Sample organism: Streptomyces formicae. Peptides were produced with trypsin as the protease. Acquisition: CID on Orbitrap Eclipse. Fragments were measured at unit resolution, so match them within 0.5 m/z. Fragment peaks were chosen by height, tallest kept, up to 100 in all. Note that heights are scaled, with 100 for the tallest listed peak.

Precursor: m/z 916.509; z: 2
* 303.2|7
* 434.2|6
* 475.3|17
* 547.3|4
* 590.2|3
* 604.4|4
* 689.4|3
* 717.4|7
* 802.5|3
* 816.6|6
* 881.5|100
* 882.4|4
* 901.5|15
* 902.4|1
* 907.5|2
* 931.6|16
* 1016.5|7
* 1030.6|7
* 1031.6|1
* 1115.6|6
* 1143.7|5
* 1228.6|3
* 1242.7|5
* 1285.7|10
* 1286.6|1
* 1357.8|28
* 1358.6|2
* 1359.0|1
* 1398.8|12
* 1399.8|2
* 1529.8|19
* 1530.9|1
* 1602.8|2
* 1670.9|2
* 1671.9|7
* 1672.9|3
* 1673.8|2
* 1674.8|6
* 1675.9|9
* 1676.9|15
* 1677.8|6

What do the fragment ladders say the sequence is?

The neutral mass calculated from the precursor m/z 916.509 and charge 2+ is 1831.003 Da.

y-ion series, C-terminus onward, starting at 19.018 (water plus a proton):
y? 303.2: +284.2 = possibly F + H, or H + M(+15.99), or Q + R (order not shown)
y? 475.3: +172.1 = possibly A + T, or D + G (order not shown)
y? 590.2: +114.9 = D
y? 802.5: +212.3 = possibly D + P, or L/I + V (order not shown)
y? 901.5: +99.0 = V
y? 1016.5: +115.0 = D
y? 1115.6: +99.1 = V
y? 1228.6: +113.0 = L/I
y? 1285.7: +57.1 = G
y? 1398.8: +113.1 = L/I
Whole peptide (MH+) minus the last y ion: 433.2 = E with the terminal +304.21

b ladder from the N-terminus, baseline proton = 1.007:
b1 434.2: +433.2 = E with the terminal +304.21
b2 547.3: +113.1 = L/I
b3 604.4: +57.1 = G
b4 717.4: +113.0 = L/I
b5 816.6: +99.2 = V
b6 931.6: +115.0 = D
b7 1030.6: +99.0 = V
b8 1143.7: +113.1 = L/I
b9 1242.7: +99.0 = V
b10 1357.8: +115.1 = D
b12 1529.8: +172.0 = possibly A + T, or D + G (order not shown)
End of the b ladder to MH+ - H2O: 284.2 = possibly F + H, or H + M(+15.99), or Q + R (order not shown)

These steps get as far as (tmtpro)-ELGLVDVLVD[gap 172.0][gap 284.2], leaving the gaps open. L stands for leucine or isoleucine, which have the same mass.

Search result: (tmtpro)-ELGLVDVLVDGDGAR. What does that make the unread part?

GD weighs 172.048, for the gap of 172.0.
GAR weighs 284.160, for the gap of 284.2.
Peptide mass: 1831.001 Da (calculated).

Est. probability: 99%
Explained peaks: 303.2 (y3) | 475.3 (y5) | 590.2 (y6) | 802.5 (y8) | 901.5 (y9) | 1016.5 (y10) | 1115.6 (y11) | 1228.6 (y12) | 1285.7 (y13) | 1398.8 (y14) | 434.2 (b1) | 547.3 (b2) | 604.4 (b3) | 717.4 (b4) | 816.6 (b5) | 931.6 (b6) | 1030.6 (b7) | 1143.7 (b8) | 1242.7 (b9) | 1357.8 (b10) | 1529.8 (b12) | 907.5 (precursor-H2O²⁺) | 902.4 (y9 iso1) | 1031.6 (b7 iso1) | 1286.6 (y13 iso1) | 1358.6 (b10 iso1) | 1399.8 (y14 iso1) | 1530.9 (b12 iso1)